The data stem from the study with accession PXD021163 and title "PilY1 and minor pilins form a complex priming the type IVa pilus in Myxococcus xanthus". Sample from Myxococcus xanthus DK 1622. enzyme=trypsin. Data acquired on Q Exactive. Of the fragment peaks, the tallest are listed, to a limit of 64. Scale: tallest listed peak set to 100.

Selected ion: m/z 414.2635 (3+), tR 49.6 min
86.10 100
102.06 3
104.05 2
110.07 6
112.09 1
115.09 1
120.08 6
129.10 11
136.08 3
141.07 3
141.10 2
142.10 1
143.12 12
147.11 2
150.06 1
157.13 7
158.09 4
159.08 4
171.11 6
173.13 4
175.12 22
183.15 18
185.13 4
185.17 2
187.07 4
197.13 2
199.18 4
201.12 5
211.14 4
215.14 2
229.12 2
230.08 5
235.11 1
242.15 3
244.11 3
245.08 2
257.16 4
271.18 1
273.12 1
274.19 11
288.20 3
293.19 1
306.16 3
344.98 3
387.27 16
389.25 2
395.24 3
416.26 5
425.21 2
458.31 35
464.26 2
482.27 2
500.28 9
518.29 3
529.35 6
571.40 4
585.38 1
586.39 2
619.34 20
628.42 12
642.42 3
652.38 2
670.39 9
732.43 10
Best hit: KVGGTGLGLAIVR (confidence 99%)
Mass error: +1.9 ppm
Explained intensity: 62%
Taxon: Myxococcus xanthus
Precursor neutral mass: 1239.769 Da
Residues the ladder does not order: K1-G6
Peak identities: y1 175.12, y2 274.19, y3 387.27, y4 458.31, y6 628.42, b6 500.28, b8 670.39, y1-NH3 158.09, y2-NH3 257.16, b2-NH3 211.14, b6-H2O 482.27, b8-H2O 652.38, int GT-H2O 141.07, int GL-CO 143.12, int LA-CO 157.13, int GT 159.08, int GL 171.11, int LA 185.13, int GLA 242.15, int GGTG 273.12, immonium L/I 86.10, immonium R-NH3 112.09